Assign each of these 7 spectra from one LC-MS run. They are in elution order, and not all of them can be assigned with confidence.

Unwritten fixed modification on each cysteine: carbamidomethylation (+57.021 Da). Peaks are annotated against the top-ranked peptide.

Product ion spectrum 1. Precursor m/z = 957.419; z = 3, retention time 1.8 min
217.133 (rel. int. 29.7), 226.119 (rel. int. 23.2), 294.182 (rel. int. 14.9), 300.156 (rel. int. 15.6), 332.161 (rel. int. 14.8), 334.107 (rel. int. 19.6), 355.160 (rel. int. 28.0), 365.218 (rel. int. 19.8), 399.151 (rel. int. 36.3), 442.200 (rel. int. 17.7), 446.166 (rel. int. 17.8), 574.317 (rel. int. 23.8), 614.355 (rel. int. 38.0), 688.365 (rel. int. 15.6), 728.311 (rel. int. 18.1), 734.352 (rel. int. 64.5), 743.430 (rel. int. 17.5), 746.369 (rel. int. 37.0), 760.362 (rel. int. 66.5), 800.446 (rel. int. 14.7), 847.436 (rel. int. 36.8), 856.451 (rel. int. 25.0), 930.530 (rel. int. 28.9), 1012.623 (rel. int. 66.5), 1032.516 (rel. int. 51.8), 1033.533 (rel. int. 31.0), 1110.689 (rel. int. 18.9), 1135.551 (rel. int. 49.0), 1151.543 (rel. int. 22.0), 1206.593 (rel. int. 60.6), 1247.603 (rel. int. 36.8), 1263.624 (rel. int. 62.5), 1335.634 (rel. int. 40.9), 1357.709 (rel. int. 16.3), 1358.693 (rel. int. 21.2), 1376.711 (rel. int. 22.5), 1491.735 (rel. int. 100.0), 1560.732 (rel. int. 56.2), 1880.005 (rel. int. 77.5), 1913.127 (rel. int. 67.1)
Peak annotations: 294.18 y2 +FK, 365.22 y3 +A, 1151.54 y9, 446.17 b4
Shortlist:
* DSGWISLCTCNPQEAYDFTLM(ox)AFK (0.30)
* DSGWISLCTCNP(ox)QEAYDFTLMAFK (0.15)
* DSGW(ox)ISLCTCNPQEAYDFTLMAFK (0.15)
The fragments leave the site open.
Looks chimeric with: LPSVSFSVISMDLPFSQGQICGAEGIK [z=3] - 574.32 y6, 734.35 y7, 847.44 y8, 930.53 b9, 1032.52 y10, 1247.60 y12, 1263.62 b12, 1376.71 b13, 1491.74 y14

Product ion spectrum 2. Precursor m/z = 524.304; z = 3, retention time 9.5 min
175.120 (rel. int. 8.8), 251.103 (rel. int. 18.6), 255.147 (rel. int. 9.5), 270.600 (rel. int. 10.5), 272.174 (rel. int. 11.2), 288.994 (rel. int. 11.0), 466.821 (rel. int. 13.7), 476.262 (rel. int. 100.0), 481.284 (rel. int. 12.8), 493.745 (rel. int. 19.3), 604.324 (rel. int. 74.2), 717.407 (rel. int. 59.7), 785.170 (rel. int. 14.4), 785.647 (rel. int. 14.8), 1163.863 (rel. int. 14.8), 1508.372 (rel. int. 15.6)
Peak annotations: 175.12 y1 +R, 272.17 y2 +P, 476.26 y4 +GF, 604.32 y5 +Q, 717.41 y6 +L, 255.15 y2-NH3
Shortlist:
* LNAIESLLLQGFPR (0.90)

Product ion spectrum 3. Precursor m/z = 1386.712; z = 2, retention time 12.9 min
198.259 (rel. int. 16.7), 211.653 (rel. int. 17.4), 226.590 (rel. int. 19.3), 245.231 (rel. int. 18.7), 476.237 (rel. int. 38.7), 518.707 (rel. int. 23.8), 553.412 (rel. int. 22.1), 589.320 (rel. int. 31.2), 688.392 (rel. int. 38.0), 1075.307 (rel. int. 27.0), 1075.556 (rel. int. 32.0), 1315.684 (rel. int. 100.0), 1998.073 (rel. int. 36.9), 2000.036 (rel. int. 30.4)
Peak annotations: 476.24 y4, 589.32 y5 +L, 688.39 y6 +V, 1315.68 y12
Shortlist:
* AQFDSLIGNANNLVSNVNNVVLDVDK (0.60)

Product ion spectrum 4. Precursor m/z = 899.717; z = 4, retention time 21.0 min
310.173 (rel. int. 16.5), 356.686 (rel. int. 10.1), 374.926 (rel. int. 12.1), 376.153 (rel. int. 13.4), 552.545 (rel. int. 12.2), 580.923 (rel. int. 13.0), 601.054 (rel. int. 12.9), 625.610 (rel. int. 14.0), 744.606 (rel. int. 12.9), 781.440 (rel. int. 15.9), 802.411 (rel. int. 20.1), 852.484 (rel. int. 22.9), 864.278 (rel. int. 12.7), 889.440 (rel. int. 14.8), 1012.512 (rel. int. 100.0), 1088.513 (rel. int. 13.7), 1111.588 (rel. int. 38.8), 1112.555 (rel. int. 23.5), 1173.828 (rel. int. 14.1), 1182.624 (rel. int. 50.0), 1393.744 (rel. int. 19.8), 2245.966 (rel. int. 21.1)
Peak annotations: 310.17 y2 +YK, 781.44 y7, 852.48 y8 +A, 1012.51 y9 +C, 1111.59 y10 +V, 1182.62 y11 +A, 802.41 b7, 889.44 b8 +S, 376.15 internal IM(ox)D
Shortlist:
* AEIM(ox)DLLSPIGGVYQAGTLSGNPLAVCAGLSTLYK (0.60)

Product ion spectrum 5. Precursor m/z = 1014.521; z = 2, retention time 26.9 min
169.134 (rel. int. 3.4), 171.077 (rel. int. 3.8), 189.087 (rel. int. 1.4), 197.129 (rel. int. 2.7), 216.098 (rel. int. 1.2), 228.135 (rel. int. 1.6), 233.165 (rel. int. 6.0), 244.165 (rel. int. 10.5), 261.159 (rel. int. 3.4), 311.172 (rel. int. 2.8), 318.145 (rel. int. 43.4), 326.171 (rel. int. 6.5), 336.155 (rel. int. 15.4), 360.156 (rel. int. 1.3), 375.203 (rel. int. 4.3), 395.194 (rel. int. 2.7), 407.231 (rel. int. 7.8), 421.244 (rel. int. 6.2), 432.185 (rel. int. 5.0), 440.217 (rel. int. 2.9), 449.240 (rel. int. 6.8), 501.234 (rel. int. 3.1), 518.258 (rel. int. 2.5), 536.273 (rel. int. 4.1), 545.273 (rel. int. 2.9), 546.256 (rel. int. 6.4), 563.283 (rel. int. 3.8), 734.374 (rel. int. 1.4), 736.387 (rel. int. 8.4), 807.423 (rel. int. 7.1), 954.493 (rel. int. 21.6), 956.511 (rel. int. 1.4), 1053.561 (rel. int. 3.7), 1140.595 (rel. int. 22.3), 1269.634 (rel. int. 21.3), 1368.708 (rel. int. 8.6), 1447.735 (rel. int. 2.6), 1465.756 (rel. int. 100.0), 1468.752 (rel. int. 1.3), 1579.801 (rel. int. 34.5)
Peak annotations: 244.17 y2 +PK, 407.23 y3 +Y, 536.27 y4 +E, 736.39 y6 +SL, 807.42 y7 +A, 954.49 y8 +F, 1053.56 y9 +V, 1140.60 y10 +S, 1269.63 y11 +E, 1368.71 y12 +V, 1465.76 y13 +P, 1579.80 y14 +N, 189.09 b2 +TS, 336.16 b3 +F, 449.24 b4 +I, 563.28 b5 +N, 518.26 y4-H2O, 1447.74 y13-H2O, 171.08 b2-H2O, 318.15 b3-H2O, 545.27 b5-H2O, 546.26 b5-NH3, 421.24 a4, 169.13 internal PV-CO, 197.13 internal PV, 228.14 internal IN, 233.17 internal FI-CO, 261.16 internal FI, 311.17 internal NPV, 326.17 internal PVE, 375.20 internal FIN, 440.22 internal NPVE
Shortlist:
* TSFINPVESVFASLEYPK (0.99)

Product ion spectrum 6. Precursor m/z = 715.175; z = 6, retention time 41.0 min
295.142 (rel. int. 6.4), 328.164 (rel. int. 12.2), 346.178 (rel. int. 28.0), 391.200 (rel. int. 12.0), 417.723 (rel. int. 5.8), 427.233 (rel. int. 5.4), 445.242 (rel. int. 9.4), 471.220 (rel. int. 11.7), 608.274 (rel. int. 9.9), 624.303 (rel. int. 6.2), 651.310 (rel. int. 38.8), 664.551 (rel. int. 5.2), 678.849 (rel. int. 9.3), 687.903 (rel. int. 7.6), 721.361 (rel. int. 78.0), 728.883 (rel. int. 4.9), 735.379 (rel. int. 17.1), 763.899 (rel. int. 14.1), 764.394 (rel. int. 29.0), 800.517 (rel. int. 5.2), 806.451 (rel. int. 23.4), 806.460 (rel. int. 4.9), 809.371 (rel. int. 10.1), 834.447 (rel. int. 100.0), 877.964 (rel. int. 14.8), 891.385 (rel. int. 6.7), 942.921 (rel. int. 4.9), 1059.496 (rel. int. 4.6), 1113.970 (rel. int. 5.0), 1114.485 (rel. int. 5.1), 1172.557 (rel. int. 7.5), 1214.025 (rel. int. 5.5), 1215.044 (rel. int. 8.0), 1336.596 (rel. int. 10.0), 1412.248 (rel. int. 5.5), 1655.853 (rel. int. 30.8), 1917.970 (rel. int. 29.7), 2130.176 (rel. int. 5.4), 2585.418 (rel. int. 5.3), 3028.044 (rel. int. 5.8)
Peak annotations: 809.37 y6, 1113.97 y18++, 1214.03 y20++ +TV, 608.27 b6, 721.36 b7 +I, 834.45 b8 +L, 417.72 b8++, 806.45 a8, 328.16 internal PFT-H2O, 346.18 internal PFT, 445.24 internal PFTV, 471.22 internal PASTN
Shortlist:
* VAGEHNILPASTNPTIPFTVNTEAEHMDM(ox)LMVCHHLDK (0.20)
* VAGEHNILPASTNPTIPFTVNTEAEHMDMLM(ox)VCHHLDK (0.20)
* VAGEHNILPASTNPTIPFTVNTEAEHM(ox)DMLMVCHHLDK (0.15)
The fragments leave the site open.

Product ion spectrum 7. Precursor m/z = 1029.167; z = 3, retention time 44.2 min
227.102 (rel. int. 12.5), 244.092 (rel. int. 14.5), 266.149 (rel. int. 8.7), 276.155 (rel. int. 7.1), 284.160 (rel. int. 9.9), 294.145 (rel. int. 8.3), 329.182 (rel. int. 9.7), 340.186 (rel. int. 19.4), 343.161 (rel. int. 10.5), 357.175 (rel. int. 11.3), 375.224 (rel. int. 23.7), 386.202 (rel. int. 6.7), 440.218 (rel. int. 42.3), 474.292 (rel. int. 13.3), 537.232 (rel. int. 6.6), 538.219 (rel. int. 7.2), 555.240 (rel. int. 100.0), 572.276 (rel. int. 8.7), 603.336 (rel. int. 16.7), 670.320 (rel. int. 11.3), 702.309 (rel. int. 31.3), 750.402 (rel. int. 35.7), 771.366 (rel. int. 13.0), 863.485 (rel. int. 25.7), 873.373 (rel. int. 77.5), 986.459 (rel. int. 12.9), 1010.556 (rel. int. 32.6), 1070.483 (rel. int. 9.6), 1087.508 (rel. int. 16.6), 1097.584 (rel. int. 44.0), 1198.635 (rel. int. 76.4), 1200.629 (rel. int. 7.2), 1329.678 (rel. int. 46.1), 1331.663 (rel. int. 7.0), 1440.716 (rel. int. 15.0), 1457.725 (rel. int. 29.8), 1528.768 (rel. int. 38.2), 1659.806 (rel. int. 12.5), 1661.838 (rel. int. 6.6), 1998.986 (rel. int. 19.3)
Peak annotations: 276.16 y2 +EK, 375.22 y3 +V, 474.29 y4 +V, 603.34 y5 +E, 750.40 y6 +F, 863.49 y7 +I, 1010.56 y8 +F, 1097.58 y9 +S, 1198.64 y10 +T, 1329.68 y11 +M, 1457.73 y12 +Q, 1528.77 y13 +A, 1659.81 y14 +M, 1998.99 y17 +PEL, 440.22 b4, 555.24 b5 +D, 702.31 b6 +F, 873.37 b8 +NG, 986.46 b9 +I, 1087.51 b10 +T, 1440.72 y12-NH3, 294.15 b3-H2O, 537.23 b5-H2O, 538.22 b5-NH3, 1070.48 b10-NH3, 284.16 a3, 227.10 internal PE, 244.09 internal QD, 329.18 internal SIQ, 340.19 internal PEL, 357.18 internal IQD, 386.20 internal NGIT, 670.32 internal PELMAQ
Shortlist:
* (pyro)-QSIQDFNGITPELMAQMTSFIFEVVEK (0.99)

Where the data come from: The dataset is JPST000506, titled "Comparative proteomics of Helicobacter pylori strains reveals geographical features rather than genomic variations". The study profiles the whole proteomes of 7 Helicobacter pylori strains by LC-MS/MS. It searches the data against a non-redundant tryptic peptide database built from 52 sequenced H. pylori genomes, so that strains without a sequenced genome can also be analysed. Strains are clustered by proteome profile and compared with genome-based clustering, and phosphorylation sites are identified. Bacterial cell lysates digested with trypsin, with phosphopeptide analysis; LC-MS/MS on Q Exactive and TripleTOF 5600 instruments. Sample conditions: organism: Helicobacter pylori. The proteins had been digested by trypsin.